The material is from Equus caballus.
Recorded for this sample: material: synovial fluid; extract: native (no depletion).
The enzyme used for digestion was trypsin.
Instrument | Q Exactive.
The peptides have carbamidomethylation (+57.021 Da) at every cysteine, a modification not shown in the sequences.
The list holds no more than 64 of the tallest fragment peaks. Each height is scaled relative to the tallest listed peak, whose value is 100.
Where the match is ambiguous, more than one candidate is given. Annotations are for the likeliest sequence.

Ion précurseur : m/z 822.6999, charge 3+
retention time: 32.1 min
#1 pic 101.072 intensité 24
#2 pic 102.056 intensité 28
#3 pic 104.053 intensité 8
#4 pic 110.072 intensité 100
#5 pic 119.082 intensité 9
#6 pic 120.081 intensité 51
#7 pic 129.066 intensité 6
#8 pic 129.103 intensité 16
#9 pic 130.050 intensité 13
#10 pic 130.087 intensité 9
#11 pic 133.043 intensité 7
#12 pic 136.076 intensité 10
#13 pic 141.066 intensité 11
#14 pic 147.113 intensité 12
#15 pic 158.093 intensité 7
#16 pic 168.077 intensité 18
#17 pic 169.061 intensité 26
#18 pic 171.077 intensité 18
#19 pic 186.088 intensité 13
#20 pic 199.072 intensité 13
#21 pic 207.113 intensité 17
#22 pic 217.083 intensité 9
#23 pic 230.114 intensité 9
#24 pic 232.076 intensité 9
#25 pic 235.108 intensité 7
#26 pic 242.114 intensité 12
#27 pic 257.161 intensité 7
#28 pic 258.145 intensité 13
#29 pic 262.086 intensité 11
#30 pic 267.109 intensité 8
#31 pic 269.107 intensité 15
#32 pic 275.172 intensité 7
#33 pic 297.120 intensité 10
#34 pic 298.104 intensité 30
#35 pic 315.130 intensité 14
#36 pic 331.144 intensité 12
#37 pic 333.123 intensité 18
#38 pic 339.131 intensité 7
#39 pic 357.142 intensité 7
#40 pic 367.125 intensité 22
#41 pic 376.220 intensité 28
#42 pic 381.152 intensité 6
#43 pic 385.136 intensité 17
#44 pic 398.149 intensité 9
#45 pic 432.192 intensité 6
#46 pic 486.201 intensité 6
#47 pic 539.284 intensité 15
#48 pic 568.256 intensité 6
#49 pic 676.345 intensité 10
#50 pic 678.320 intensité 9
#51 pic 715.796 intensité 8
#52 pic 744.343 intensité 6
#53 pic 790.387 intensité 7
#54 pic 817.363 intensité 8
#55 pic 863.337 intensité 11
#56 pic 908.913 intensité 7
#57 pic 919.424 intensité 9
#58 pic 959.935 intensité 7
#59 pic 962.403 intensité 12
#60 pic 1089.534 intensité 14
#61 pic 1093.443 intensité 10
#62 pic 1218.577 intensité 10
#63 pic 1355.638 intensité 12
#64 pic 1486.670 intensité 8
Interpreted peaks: 147.113 -> y1; 275.172 -> y2; 376.220 -> y3; 539.284 -> y4; 676.345 -> y5; 790.387 -> y6; 919.424 -> y7; 1089.534 -> y9; 1218.577 -> y10; 1355.638 -> y11; 678.320 -> y11 2+; 1486.670 -> y12; 908.913 -> y15 2+; 186.088 -> b2; 315.130 -> b3; 129.103 -> y1-H2O; 130.087 -> y1-NH3; 257.161 -> y2-H2O; 258.145 -> y2-NH3; 168.077 -> b2-H2O; 169.061 -> b2-NH3; 297.120 -> b3-H2O; 298.104 -> b3-NH3; 385.136 -> b4-NH3; 863.337 -> b8-H2O; 962.403 -> b9-H2O; 1093.443 -> b10-H2O; 715.796 -> b13-H2O 2+; 101.072 -> a1; 158.093 -> a2; 199.072 -> int(ES-H2O); 207.113 -> int(SF-CO); 217.083 -> int(ES); 230.114 -> int(TQ); 232.076 -> int(CA); 235.108 -> int(SF); 262.086 -> int(TC); 267.109 -> int(HE); 269.107 -> int(MH); 331.144 -> int(CAV); 333.123 -> int(TCA); 381.152 -> int(ENH); 398.149 -> int(MHE); 432.192 -> int(TCAV); 102.056 -> imm E; 104.053 -> imm M; 110.072 -> imm H; 120.081 -> imm F; 133.043 -> imm C(cam); 136.076 -> imm Y
Proposed sequence: QGESFTCAVMHEAVENHYTQK, very strong, 99%
Modified residues: only the fixed ones
Bonds covered: 14 of 20
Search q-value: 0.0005
Source protein: Immunoglobulin heavy constant mu (IGHM, H9GZQ9)
Protein positions: 428-448
Neutral mass: 2465.078 Da
Stretches of unproven order: Q1-G2, S4-T6, C7-V9, A13-V14